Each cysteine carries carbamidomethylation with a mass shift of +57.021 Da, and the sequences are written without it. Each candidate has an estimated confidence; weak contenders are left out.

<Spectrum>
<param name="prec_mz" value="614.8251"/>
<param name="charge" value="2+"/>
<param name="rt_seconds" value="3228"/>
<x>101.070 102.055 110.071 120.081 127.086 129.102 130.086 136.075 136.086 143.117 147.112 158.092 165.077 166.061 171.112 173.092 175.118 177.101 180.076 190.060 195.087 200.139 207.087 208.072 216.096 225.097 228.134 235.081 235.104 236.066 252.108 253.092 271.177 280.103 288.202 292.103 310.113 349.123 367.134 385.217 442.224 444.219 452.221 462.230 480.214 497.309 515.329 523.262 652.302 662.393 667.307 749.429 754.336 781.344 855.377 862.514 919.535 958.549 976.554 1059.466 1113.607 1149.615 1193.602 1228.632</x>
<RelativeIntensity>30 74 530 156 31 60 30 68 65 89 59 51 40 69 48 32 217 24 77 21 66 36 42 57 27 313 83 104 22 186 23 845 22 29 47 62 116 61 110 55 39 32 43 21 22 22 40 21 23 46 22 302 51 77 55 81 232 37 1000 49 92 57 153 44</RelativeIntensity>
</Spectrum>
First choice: DHGGISFINLR
Confidence: very strong, 99%
Mods: none | Formula: C54H85N17O16 | Theoretical neutral mass: 1227.6360 Da | Error: -0.3 ppm | Share of listed intensity explained: 71% | Bond coverage: 9 of 10 | Protein: Aspartate--tRNA(Asp/Asn) ligase (aspS, A0AA87TEY6) | Location: 33-43 | Measured neutral mass: 1227.636 Da
Fragment matches: y1 175.118 | y2 288.202 | y4 515.329 | y5 662.393 | y6 749.429 | y7 862.514 | y8 919.535 | y9 976.554 | y10 1113.607 | b2 253.092 | b3 310.113 | b4 367.134 | b5 480.214 | y1-NH3 158.092 | y2-NH3 271.177 | y3-NH3 385.217 | y9-H2O 958.549 | b2-H2O 235.081 | b3-H2O 292.103 | b4-H2O 349.123 | a2 225.097 | a5 452.221 | precursor 1228.632 | internal HG 195.087 | internal HGG 252.108 | internal SFIN 462.230 | imm H 110.071 | imm F 120.081
Likely also present: GLGFTSEDFTR, 2+, precursor 615.29. Ions: b2 171.112 | b3 228.134 | y5 667.307 | y6 754.336 | y7 855.377 | y9 1059.466

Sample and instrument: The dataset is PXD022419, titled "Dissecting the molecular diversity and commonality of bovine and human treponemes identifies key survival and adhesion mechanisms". Sample conditions: material: cell pellet. Proteins were digested with trypsin. Run on Q Exactive.